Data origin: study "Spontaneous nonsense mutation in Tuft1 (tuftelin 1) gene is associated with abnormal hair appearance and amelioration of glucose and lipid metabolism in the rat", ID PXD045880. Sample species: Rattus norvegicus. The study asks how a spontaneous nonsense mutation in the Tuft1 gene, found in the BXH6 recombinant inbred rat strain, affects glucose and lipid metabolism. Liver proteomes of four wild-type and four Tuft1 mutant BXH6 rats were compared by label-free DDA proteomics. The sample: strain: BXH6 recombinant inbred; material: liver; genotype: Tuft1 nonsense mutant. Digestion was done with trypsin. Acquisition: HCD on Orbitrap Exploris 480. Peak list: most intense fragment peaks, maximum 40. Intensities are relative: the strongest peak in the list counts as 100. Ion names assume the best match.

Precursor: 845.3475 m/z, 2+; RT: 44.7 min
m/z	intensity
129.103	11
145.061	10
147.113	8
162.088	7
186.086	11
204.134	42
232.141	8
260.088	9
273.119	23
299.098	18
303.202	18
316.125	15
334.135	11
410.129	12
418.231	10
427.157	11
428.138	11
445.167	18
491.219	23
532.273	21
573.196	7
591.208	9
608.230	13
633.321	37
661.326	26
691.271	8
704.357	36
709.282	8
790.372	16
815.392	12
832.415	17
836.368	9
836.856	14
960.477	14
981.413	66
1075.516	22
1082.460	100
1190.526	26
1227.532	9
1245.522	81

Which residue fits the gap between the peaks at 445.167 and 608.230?
Measured gap 163.063 versus residue mass 163.063: a match to tyrosine (Y).

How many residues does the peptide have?
It has 16 residues.

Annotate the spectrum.
* 129.103 = y1-H2O
* 145.061 = a2
* 147.113 = y1
* 186.086 = internal GQ
* 204.134 = y2
* 260.088 = b3
* 273.119 = internal SGQ
* 299.098 = b4-H2O
* 303.202 = y3
* 418.231 = y4
* 427.157 = b5-H2O
* 428.138 = b5-NH3
* 445.167 = b5
* 532.273 = y5
* 591.208 = b6-NH3
* 608.230 = b6
* 633.321 = y6
* 691.271 = b7-H2O
* 704.357 = y7
* 709.282 = b7
* 815.392 = y8-NH3
* 832.415 = y8
* 981.413 = y9
* 1082.460 = y10
* 1245.522 = y11

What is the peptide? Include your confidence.
GDSGQYTC[Methylthio]QATNDVGK (prob. 99%)

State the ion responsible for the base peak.
The signal at m/z 1082.460 corresponds to y10, namely the last 10 residues (TCQATNDVGK), charge 1+.